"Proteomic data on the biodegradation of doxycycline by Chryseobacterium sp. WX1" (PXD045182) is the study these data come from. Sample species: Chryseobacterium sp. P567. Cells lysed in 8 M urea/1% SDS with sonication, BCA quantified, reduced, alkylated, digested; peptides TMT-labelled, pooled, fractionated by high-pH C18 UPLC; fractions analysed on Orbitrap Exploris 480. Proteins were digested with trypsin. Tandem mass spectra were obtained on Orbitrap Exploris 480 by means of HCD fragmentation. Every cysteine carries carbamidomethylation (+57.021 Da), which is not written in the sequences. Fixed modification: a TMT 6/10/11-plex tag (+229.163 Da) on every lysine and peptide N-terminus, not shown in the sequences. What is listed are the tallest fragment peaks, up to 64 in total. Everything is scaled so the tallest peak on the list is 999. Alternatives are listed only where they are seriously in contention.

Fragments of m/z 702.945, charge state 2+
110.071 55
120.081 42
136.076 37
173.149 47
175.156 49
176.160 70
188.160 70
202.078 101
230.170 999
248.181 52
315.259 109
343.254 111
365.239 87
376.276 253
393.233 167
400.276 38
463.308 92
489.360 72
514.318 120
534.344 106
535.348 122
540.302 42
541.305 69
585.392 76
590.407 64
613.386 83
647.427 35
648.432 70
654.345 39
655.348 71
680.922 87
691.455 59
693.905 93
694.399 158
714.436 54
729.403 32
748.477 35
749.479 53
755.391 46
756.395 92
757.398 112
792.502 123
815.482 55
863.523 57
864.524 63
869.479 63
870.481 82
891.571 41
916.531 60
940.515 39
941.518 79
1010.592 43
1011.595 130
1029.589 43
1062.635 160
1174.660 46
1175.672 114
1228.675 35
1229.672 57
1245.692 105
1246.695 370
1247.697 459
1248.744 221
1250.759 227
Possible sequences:
#1 IGNVTTTLK (99%)
Protein: HU family DNA-binding protein (EG352_10755, A0A1Z3W477)
Position in protein: 29-37
Cleavage: one end was not made by the enzyme
Order taken from the database: none
Matched peaks:
230.170 whole tag
376.276 y1
1062.635 y8
1011.595 b8-H2O
792.502 y5
514.318 b3
343.254 b1
315.259 a1
613.386 b4
585.392 a4
489.360 y2
590.407 y3
916.531 b7
691.455 y4
815.482 b6
714.436 b5
891.571 y6
400.276 b2